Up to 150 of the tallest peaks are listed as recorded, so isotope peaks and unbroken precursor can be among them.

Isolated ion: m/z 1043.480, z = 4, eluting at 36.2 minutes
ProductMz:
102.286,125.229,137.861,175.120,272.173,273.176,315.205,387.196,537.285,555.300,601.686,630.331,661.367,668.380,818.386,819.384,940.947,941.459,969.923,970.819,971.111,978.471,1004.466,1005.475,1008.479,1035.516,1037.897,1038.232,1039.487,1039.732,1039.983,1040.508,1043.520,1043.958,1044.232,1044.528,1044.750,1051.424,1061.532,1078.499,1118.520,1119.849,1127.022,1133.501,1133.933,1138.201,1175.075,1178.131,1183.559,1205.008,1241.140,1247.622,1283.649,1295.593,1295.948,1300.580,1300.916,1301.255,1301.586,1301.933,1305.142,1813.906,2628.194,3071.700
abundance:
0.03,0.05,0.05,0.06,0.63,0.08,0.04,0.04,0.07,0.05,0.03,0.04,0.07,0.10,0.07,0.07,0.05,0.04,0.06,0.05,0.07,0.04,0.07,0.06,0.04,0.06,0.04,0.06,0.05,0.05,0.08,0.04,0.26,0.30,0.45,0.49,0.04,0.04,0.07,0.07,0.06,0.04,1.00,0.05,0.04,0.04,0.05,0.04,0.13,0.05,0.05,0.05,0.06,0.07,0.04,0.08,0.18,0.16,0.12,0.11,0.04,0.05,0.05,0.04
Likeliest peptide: LRLYDGEDVEGFNQKDLKDLMQEGDEEGEGMSGVDPR, 90%
Modifications: none | Calculated monoisotopic mass: 4169.8794 Da | Matched intensity: 29% | Cleavages seen: 10 of 36 | Species: Acididesulfobacillus acetoxydans | Neutral mass: 4169.891 Da | Residues the ladder does not order: L1-D5, G6-V9, E10-L20, M21-E26, G28-E29, G30-M31, S32-V34
Fragment annotation: y1 +R (175.120) | y2 +P (272.173) | y3 +D (387.196) | y6 +SGV (630.331) | y8 +GM (818.386) | y10 +GE (1004.466) | y11 +E (1133.501) | b5 (661.367) | b9 (1061.532) | b20^2 (1175.075) | b29^3 (1118.520) | b35^3 (1300.580) | y2+i (273.176) | y8+i (819.384) | y10+i (1005.475) | b35^3+i (1300.916) | b35^3+2i (1301.255) | b35^3+3i (1301.586)

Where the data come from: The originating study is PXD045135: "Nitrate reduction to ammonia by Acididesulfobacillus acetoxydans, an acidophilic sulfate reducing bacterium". Taxonomy: Acididesulfobacillus acetoxydans. Sample conditions: strain: DSM 29876; material: cells; medium: anoxic basal medium with glycerol and yeast extract; time: mid-exponential phase; treatment: sulfate as electron acceptor (20 mM sulfate). The sample was digested using trypsin. The fragmentation method was HCD, and the measurements were made on Orbitrap Exploris 480.